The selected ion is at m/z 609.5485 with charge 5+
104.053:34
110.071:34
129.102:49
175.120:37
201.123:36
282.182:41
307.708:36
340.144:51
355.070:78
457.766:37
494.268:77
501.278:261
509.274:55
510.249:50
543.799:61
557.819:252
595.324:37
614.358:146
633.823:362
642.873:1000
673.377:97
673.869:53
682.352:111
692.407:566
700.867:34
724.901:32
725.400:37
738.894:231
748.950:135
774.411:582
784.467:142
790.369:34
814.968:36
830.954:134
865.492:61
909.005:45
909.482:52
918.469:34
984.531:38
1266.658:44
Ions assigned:
* 104.05 = immonium M
* 110.07 = immonium H
* 175.12 = y1
* 201.12 = internal LS
* 282.18 = internal PLA
* 307.71 = y5++
* 340.14 = b3
* 457.77 = y8++
* 501.28 = y9++
* 510.25 = b5
* 557.82 = y10++
* 614.36 = y11++
* 633.82 = b12++
* 642.87 = y12++
* 682.35 = b13++
* 692.41 = y13++
* 738.89 = b14++
* 748.95 = y14++
* 774.41 = b15++
* 784.47 = y15++
* 830.95 = b16++
* 909.01 = b18++
* 984.53 = y9-NH3
Leading candidate: MAHGIVARFPGEPLAIVGLLSQGDVIARR, very strong
Modified residues: none
Precursor mass error: +4.9 ppm
Intensity explained: 83%
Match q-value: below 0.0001
Protein match: Bifunctional protein PyrR (pyrR, B2ULR4)
Residues: 22-50
Organism: Akkermansia muciniphila

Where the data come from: Species sampled: Akkermansia muciniphila ATCC BAA-835. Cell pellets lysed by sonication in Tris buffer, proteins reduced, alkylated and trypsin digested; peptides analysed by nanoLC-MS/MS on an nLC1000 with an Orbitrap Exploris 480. Experimental condition: strain: MucT (ATCC BAA-835); material: cells; medium: basal medium; treatment: vehicle control; time: 12 h. Digestion of the proteins employed trypsin. Measured on Orbitrap Exploris 480 (HCD).